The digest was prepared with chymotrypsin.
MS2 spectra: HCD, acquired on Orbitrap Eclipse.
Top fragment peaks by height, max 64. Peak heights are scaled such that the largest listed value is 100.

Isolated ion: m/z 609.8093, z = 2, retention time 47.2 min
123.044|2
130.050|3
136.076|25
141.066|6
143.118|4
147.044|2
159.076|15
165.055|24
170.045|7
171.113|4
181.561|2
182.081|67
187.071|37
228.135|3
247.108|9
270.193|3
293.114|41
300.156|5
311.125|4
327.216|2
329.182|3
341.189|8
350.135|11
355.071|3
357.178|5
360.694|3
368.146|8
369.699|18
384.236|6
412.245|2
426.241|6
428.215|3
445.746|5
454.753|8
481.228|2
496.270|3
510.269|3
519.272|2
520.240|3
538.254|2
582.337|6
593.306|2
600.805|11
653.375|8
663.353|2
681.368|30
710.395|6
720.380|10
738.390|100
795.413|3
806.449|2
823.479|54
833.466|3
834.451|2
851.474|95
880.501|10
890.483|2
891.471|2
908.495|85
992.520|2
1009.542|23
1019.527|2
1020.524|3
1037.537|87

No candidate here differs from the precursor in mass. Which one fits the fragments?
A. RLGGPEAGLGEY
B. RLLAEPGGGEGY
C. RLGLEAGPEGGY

It's A: RLGGPEAGLGEY. b and y ions that find a matching peak: 18 for A, 7 for B and 5 for C.

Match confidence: very strong
Peak assignments:
* 738.390 = b(8)
* 851.474 = b(9)
* 1037.537 = b(11)
* 908.495 = b(10)
* 182.081 = y(1)
* 823.479 = a(9)
* 293.114 = y(2)-H2O
* 187.071 = int(GE)
* 681.368 = b(7)
* 136.076 = imm. Y
* 1009.542 = a(11)
* 369.699 = b(8)++
* 159.076 = int(GE-CO)
* 350.135 = y(3)-H2O
* 600.805 = parent-H2O++
* 880.501 = a(10)
* 720.380 = b(8)-H2O
* 653.375 = a(7)
* 368.146 = y(3)
* 341.189 = b(7)++
* 454.753 = b(10)++
* 710.395 = a(8)
* 384.236 = b(4)
* 426.241 = b(9)++
* 357.178 = int(GLGE)
* 300.156 = int(LGE)
* 445.746 = b(10)-H2O++
* 171.113 = int(LG)
* 143.118 = int(LG-CO)
* 311.125 = y(2)
* 228.135 = int(LGG)
* 360.694 = b(8)-H2O++
* 270.193 = b(2)
* 833.466 = b(9)-H2O
* 510.269 = b(11)-H2O++
* 520.240 = y(5)-H2O
* 481.228 = y(4)
* 834.451 = b(9)-NH3
* 891.471 = b(10)-NH3
* 890.483 = b(10)-H2O
* 1019.527 = b(11)-H2O
* 327.216 = b(3)
* 593.306 = b(6)-NH3
* 538.254 = y(5)
* 663.353 = b(7)-H2O
* 519.272 = b(11)++